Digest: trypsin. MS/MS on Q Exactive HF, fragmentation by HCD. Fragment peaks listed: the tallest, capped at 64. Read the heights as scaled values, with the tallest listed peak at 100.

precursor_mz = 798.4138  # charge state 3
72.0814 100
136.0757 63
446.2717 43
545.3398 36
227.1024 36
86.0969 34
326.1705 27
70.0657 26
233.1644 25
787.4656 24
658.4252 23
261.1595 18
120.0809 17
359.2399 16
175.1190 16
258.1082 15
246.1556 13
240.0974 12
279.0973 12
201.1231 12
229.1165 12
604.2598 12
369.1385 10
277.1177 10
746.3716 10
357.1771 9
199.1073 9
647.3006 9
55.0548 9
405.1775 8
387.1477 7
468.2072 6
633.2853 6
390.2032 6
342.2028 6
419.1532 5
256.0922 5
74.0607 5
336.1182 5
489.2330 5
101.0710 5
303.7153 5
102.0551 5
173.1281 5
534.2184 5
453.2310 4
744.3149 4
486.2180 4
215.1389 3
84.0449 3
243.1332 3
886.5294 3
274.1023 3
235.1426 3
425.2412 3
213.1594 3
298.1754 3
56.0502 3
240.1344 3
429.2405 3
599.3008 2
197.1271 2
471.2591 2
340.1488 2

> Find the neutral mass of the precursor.
(m/z − 1.00728) × 3 = 2392.220 Da.

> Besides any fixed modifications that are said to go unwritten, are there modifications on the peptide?
No.

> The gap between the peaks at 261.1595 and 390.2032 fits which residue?
The gap equals 129.0437 and corresponds to glutamate (E), which has a residue mass of 129.0426.

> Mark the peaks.
* 70.0657 = P immonium
* 72.0814 = V immonium
* 74.0607 = T immonium
* 84.0449 = E-H2O immonium
* 86.0969 = L/I immonium
* 101.0710 = Q immonium
* 102.0551 = E immonium
* 120.0809 = F immonium
* 136.0757 = Y immonium
* 173.1281 = int. TV-CO
* 175.1190 = y(1)
* 197.1271 = int. VP
* 199.1073 = int. PE-CO
* 201.1231 = int. TV
* 213.1594 = int. IV
* 215.1389 = int. EI-CO
* 227.1024 = int. PE
* 229.1165 = int. EV
* 233.1644 = a(2)
* 240.0974 = int. EQ-H2O
* 243.1332 = int. EI
* 246.1556 = y(2)
* 256.0922 = int. DGT-H2O
* 258.1082 = int. EQ
* 261.1595 = b(2)
* 274.1023 = int. DGT
* 277.1177 = int. FE
* 279.0973 = int. YD
* 326.1705 = int. EVP
* 336.1182 = int. YDG
* 342.2028 = int. VEI
* 357.1771 = int. QEV
* 359.2399 = y(3)
* 369.1385 = int. EQE-H2O
* 387.1477 = int. EQE
* 390.2032 = b(3)
* 405.1775 = int. FEQ
* 425.2412 = int. VPEV
* 429.2405 = y(4)-NH3
* 446.2717 = y(4)
* 486.2180 = int. EQEV
* 489.2330 = int. PEVY
* 534.2184 = int. FEQE
* 545.3398 = y(5)
* 604.2598 = int. PEVYD
* 647.3006 = b(5)
* 658.4252 = y(6)
* 746.3716 = b(6)
* 787.4656 = y(7)
* 886.5294 = y(8)

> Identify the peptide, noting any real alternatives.
LFEQEVPEVYDGTVEIVSIAR
Assignment confidence: 99%
Runners-up: none found

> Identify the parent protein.
Transcription termination/antitermination protein NusA (nusA, A0ABM9MMN9), residues 210 to 230.

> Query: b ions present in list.
b2, b3, b5 and b6.